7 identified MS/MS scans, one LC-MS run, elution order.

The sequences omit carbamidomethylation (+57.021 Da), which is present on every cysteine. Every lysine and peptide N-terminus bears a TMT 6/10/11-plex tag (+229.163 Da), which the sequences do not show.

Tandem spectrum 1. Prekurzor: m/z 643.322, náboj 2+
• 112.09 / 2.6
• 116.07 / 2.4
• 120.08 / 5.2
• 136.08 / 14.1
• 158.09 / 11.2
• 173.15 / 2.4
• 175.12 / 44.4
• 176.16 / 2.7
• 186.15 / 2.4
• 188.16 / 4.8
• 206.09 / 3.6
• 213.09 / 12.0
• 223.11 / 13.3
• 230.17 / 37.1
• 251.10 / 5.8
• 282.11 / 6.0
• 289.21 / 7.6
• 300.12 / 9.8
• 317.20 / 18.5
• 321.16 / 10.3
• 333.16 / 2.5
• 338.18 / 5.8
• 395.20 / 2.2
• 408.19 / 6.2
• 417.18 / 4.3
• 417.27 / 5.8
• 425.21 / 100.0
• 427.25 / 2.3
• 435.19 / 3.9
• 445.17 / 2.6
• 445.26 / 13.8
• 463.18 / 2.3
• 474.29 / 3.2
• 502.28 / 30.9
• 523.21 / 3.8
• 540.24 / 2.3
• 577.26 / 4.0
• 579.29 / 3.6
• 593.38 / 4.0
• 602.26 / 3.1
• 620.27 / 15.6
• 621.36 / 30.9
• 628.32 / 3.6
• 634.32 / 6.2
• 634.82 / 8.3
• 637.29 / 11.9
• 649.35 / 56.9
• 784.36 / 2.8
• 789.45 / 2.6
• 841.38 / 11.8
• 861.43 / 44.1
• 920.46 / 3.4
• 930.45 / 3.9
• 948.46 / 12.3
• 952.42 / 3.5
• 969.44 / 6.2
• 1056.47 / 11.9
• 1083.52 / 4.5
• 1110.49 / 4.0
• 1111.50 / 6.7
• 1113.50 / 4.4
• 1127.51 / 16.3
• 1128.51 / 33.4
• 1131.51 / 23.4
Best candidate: SQGFPDSYR (99%)
Modified residues: only the fixed ones
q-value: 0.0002
Protein's organism: Mus musculus
Measured neutral mass: 1284.629 Da
Interpreted peaks: 425.21 (y3+), 649.35 (b4+), 175.12 (y1+), 861.43 (b6+), 230.17 (tag ion), 621.36 (a4+), 502.28 (b3+), 317.20 (b1+), 620.27 (y5-NH3+), 136.08 (imm. Y), 445.26 (b2+), 223.11 (internal-SY-CO), 948.46 (b7+), 213.09 (internal-PD), 637.29 (y5+), 841.38 (y7+), 158.09 (y1-NH3+), 321.16 (y2-NH3+), 300.12 (internal-PDS), 634.82 (precursor-H2O++ isotope), 289.21 (a1+), 634.32 (precursor-H2O++), 408.19 (y3-NH3+), 969.44 (y8+), 282.11 (internal-PDS-H2O), 338.18 (y2+), 417.27 (a2+), 251.10 (internal-SY), 120.08 (imm. F), 417.18 (internal-GFPD), 930.45 (b7-H2O+), 523.21 (y4-NH3+), 952.42 (y8-NH3+), 920.46 (a7+), 474.29 (a3+), 784.36 (y6+), 112.09 (imm. R-NH3), 333.16 (internal-QGF), 463.18 (internal-PDSY), 540.24 (y4+), 427.25 (b2-H2O+)

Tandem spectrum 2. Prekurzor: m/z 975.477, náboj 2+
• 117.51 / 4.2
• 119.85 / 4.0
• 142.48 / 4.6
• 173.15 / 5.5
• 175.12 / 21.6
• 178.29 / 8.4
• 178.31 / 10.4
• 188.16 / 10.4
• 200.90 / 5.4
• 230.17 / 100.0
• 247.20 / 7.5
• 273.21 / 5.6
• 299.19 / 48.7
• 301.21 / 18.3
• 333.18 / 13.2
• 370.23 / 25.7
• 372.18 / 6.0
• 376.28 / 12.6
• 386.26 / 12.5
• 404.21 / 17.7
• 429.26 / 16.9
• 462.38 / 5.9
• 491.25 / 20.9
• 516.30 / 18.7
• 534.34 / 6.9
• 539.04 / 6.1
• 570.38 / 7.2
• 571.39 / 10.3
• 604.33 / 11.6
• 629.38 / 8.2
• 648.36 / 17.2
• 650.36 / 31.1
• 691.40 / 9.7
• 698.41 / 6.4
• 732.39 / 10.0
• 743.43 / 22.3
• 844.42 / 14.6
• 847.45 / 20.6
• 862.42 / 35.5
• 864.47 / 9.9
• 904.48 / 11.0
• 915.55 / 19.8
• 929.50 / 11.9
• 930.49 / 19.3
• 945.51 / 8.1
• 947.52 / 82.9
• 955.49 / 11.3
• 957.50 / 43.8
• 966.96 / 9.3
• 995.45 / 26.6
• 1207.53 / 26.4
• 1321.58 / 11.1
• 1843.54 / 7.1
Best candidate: AQSLNPDASGSSCSLAR (90%)
Modified residues: only the fixed ones
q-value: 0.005
Protein's organism: Mus musculus
Measured neutral mass: 1948.939 Da
Interpreted peaks: 230.17 (tag ion), 995.45 (y10+), 1207.53 (y12+), 743.43 (b5+), 175.12 (y1+), 516.30 (b3+), 301.21 (b1+), 429.26 (b2+), 955.49 (b7+), 1321.58 (y13+), 966.96 (precursor-NH3++), 629.38 (b4+), 273.21 (a1+)

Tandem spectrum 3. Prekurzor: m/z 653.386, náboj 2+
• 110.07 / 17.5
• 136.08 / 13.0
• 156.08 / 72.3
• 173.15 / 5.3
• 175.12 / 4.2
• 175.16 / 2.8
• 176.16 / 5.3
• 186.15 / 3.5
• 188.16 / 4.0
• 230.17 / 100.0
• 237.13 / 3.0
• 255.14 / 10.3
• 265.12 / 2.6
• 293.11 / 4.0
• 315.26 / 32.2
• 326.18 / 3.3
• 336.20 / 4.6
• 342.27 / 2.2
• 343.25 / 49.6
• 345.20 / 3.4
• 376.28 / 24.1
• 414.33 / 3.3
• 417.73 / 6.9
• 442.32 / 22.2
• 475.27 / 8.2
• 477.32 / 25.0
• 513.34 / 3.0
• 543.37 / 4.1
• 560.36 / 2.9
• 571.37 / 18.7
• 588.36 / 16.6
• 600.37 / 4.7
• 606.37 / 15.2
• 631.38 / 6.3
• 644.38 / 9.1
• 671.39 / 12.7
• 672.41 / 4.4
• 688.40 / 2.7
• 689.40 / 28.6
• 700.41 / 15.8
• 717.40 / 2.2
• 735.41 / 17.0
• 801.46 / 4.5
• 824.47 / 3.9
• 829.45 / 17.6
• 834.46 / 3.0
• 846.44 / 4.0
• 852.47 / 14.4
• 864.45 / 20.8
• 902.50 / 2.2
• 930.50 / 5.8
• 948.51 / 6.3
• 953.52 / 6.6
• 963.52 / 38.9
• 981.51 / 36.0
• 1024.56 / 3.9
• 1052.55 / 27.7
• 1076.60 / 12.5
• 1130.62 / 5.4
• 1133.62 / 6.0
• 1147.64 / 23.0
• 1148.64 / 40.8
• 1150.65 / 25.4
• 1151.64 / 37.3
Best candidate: IVEEETK (99%)
Modified residues: only the fixed ones
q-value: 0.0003
Measured neutral mass: 1304.757 Da
Interpreted peaks: 230.17 (tag ion), 343.25 (b1+), 963.52 (y6+), 315.26 (a1+), 477.32 (y2+), 376.28 (y1+), 442.32 (b2+), 864.45 (y5+), 571.37 (b3+), 829.45 (b5+), 735.41 (y4+), 588.36 (y3-H2O+), 700.41 (b4+), 606.37 (y3+), 644.38 (precursor-H2O++), 930.50 (b6+), 801.46 (a5+), 672.41 (a4+), 543.37 (a3+), 846.44 (y5-H2O+), 414.33 (a2+), 902.50 (a6+), 717.40 (y4-H2O+)

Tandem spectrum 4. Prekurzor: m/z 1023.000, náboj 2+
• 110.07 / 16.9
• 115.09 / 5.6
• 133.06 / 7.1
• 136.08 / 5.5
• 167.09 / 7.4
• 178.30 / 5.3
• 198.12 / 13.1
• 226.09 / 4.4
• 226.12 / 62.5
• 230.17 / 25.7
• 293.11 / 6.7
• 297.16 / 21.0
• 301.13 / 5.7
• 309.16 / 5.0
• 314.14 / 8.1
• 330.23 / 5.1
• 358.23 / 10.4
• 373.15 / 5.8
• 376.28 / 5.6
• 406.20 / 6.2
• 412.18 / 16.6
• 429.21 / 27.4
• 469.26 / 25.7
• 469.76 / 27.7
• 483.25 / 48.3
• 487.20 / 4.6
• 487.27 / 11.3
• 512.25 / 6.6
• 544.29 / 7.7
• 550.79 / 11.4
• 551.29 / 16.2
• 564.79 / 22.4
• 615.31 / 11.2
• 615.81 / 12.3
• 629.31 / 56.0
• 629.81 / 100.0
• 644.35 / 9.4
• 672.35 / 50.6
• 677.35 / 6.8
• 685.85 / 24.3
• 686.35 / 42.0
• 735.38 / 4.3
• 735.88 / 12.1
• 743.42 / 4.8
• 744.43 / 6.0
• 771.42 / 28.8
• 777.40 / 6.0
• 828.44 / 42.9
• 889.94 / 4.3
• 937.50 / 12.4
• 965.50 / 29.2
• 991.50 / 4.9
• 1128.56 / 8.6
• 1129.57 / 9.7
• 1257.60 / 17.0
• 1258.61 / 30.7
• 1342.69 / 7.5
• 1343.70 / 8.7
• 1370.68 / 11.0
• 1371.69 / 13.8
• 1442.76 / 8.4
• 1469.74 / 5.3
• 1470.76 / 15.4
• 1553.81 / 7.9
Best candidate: QEGQVGHYELVM[Oxidation]PQAN (99%)
Modified residues: oxidation on M12
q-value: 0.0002
Measured neutral mass: 2043.985 Da
Interpreted peaks: 226.12 (internal-PQ), 629.31 (b9++), 672.35 (b4+), 828.44 (b6+), 965.50 (b7+), 771.42 (b5+), 429.21 (y4+), 469.26 (b2-H2O+), 230.17 (tag ion), 685.85 (b10++), 564.79 (b8++), 297.16 (internal-PQA), 1257.60 (b9+), 110.07 (imm. H), 412.18 (y4-NH3+), 1371.69 (b10+ isotope), 198.12 (internal-PQ-CO), 937.50 (a7+), 487.27 (b2+), 1370.68 (b10+), 358.23 (b1+), 644.35 (a4+), 1343.70 (a10+ isotope), 1128.56 (b8+), 314.14 (y3-H2O+), 544.29 (b3+), 1342.69 (a10+), 133.06 (y1+), 293.11 (internal-YE), 512.25 (y5-CH4SO+), 406.20 (internal-YEL), 373.15 (internal-M[Oxidation]PQ), 301.13 (internal-HY), 136.08 (imm. Y), 330.23 (a1+), 743.42 (a5+), 735.38 (b11++)

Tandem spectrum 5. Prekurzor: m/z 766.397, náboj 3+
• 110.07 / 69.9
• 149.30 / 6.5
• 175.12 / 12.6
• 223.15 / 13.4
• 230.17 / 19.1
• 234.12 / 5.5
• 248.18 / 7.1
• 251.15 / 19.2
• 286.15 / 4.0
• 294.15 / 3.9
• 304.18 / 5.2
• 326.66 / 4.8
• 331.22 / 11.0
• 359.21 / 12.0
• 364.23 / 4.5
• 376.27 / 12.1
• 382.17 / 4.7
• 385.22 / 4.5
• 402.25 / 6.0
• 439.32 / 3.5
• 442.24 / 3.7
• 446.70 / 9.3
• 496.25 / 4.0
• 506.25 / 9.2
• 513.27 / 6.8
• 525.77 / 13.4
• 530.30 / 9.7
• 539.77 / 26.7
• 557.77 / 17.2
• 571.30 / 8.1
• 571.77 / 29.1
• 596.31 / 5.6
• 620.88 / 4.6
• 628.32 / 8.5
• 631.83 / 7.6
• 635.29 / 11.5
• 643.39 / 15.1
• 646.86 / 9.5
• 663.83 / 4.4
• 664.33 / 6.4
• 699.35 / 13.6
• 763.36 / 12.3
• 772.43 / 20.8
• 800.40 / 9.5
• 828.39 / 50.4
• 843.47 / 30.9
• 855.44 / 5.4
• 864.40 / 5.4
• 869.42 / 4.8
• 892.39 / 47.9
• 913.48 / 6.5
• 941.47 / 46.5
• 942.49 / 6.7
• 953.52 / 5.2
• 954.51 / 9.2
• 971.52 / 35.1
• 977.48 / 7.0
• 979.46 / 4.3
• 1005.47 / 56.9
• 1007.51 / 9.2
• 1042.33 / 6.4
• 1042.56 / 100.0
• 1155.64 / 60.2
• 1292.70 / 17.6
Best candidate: EM[Oxidation]EQELHLAQAEIQNLR (99%)
Modified residues: oxidation on M2
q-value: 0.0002
Protein's organism: Mus musculus
Measured neutral mass: 2296.169 Da
Interpreted peaks: 1042.56 (y9+), 110.07 (imm. H), 1155.64 (y10+), 1005.47 (b6+), 828.39 (b5-CH4SO+), 892.39 (b5+), 941.47 (b6-CH4SO+), 971.52 (y8+), 843.47 (y7+), 571.77 (b7++), 772.43 (y6+), 251.15 (internal-LH), 230.17 (tag ion), 1292.70 (y11+), 643.39 (y5+), 699.35 (b4-CH4SO+), 223.15 (internal-LH-CO), 175.12 (y1+), 359.21 (b1+), 635.29 (b3+), 331.22 (a1+), 530.30 (y4+), 646.86 (y11++), 506.25 (b2+), 571.30 (b3-CH4SO+), 977.48 (a6+), 513.27 (y4-NH3+), 664.33 (b9++ isotope), 402.25 (y3+), 864.40 (a5+), 953.52 (y8-H2O+), 385.22 (y3-NH3+), 364.23 (internal-LHL), 663.83 (b9++)

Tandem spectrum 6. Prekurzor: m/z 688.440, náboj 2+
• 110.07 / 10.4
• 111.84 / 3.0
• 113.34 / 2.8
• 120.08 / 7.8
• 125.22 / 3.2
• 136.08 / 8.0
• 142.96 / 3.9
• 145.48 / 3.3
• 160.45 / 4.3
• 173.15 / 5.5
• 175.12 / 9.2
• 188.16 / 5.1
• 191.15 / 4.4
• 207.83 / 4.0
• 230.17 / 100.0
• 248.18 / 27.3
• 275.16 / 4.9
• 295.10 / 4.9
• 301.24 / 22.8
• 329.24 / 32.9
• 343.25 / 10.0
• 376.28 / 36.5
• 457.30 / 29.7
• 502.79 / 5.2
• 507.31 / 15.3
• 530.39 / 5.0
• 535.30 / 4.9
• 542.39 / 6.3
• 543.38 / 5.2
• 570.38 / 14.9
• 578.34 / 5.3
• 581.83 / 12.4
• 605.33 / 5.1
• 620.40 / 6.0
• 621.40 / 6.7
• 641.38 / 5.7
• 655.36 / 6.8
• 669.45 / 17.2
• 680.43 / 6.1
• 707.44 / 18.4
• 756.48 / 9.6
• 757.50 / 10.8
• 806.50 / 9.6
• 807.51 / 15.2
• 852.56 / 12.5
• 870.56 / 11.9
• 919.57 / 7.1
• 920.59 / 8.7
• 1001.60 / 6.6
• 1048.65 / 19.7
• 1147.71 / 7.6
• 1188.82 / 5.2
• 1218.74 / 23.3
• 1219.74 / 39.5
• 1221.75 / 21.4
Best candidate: VQLVSIMK (99%)
Modified residues: only the fixed ones
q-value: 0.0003
Protein's organism: Mus musculus
Measured neutral mass: 1374.865 Da
Interpreted peaks: 230.17 (tag ion), 376.28 (y1+), 329.24 (b1+), 457.30 (b2+), 301.24 (a1+), 707.44 (y4+), 669.45 (b4+), 507.31 (y2+), 570.38 (b3+), 756.48 (b5+), 806.50 (y5+), 919.57 (y6+), 542.39 (a3+), 620.40 (y3+)

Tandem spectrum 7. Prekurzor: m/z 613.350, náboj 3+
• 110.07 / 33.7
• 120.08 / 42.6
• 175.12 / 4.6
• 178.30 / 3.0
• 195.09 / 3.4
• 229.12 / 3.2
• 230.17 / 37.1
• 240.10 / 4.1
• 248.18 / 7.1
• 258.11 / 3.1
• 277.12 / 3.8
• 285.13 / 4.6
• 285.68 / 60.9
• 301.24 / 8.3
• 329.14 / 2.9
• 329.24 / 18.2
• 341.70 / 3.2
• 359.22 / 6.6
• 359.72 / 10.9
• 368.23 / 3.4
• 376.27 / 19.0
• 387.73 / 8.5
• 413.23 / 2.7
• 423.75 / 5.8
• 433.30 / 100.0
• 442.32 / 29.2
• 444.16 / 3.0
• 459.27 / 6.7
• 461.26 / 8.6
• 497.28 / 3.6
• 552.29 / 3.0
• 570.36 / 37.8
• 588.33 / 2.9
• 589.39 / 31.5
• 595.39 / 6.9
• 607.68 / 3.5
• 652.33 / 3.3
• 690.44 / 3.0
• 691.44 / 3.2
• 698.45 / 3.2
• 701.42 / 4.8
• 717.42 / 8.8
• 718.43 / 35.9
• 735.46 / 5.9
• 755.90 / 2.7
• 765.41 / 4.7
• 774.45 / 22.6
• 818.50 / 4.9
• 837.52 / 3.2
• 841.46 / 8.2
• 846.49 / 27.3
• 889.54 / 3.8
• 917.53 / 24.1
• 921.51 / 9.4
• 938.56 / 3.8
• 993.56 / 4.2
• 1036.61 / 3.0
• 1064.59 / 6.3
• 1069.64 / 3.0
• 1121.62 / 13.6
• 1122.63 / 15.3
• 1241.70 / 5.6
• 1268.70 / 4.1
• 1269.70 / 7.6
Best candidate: VLFEQAFGFHGK (99%)
Modified residues: only the fixed ones
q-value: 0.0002
Measured neutral mass: 1837.028 Da
Interpreted peaks: 433.30 (y2+), 285.68 (y3++), 120.08 (imm. F), 570.36 (y3+), 230.17 (tag ion), 718.43 (b4+), 110.07 (imm. H), 589.39 (b3+), 442.32 (b2+), 846.49 (b5+), 917.53 (b6+), 774.45 (y5+), 376.27 (y1+), 329.24 (b1+), 1122.63 (b8+ isotope), 1121.62 (b8+), 921.51 (y6+), 717.42 (y4+), 461.26 (y6++), 387.73 (y5++), 301.24 (a1+), 359.22 (y4++), 1064.59 (b7+), 818.50 (a5+), 285.13 (internal-FH), 240.10 (internal-EQ-H2O), 1268.70 (b9+), 277.12 (internal-FE), 889.54 (a6+), 195.09 (internal-HG), 258.11 (internal-EQ), 552.29 (y8-NH3++), 690.44 (a4+)

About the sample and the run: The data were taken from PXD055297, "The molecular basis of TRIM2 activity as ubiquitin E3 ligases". The study covers Homo sapiens and Mus musculus. The sample: method: TMT isobaric labelling, high pH reversed-phase fractionation, nanoLC-MS/MS DDA; fraction: fraction 7. Proteins were subjected to digestion with trypsin. The experiment used HCD for fragmentation.